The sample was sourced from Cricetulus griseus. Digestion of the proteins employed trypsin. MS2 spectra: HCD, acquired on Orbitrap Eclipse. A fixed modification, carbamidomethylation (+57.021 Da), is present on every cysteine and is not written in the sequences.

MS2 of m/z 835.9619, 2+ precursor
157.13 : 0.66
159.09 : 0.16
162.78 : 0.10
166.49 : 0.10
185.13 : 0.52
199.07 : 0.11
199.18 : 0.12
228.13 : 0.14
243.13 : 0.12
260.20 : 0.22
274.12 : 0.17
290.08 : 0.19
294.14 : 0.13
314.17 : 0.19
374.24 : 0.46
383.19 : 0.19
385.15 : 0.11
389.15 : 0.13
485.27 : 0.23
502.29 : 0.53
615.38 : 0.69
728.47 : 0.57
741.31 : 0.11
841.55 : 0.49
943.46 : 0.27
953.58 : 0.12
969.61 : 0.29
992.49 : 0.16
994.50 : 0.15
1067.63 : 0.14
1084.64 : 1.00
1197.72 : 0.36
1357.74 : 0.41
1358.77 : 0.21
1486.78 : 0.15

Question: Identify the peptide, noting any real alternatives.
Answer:
1. ALECLDQLLLQNLK (99%)

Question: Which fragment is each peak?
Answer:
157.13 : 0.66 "a2"
159.09 : 0.16 "?"
162.78 : 0.10 "?"
166.49 : 0.10 "?"
185.13 : 0.52 "b2"
199.07 : 0.11 "?"
199.18 : 0.12 "?"
228.13 : 0.14 "int(NL)"
243.13 : 0.12 "int(LE)"
260.20 : 0.22 "y2"
274.12 : 0.17 "int(CL)"
290.08 : 0.19 "int(EC)"
294.14 : 0.13 "?"
314.17 : 0.19 "b3"
374.24 : 0.46 "y3"
383.19 : 0.19 "?"
385.15 : 0.11 "?"
389.15 : 0.13 "int(CLD)"
485.27 : 0.23 "y4-NH3"
502.29 : 0.53 "y4"
615.38 : 0.69 "y5"
728.47 : 0.57 "y6"
741.31 : 0.11 "?"
841.55 : 0.49 "y7"
943.46 : 0.27 "b8"
953.58 : 0.12 "?"
969.61 : 0.29 "y8"
992.49 : 0.16 "?"
994.50 : 0.15 "?"
1067.63 : 0.14 "?"
1084.64 : 1.00 "y9"
1197.72 : 0.36 "y10"
1357.74 : 0.41 "y11"
1358.77 : 0.21 "?"
1486.78 : 0.15 "y12"

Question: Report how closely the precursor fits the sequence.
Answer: The mass error is +1.2 ppm, as the calculated m/z is 835.9609.

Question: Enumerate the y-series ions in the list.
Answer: y2, y3, y4, y5, y6, y7, y8, y9, y10, y11 and y12.

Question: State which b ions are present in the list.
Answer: b2, b3 and b8.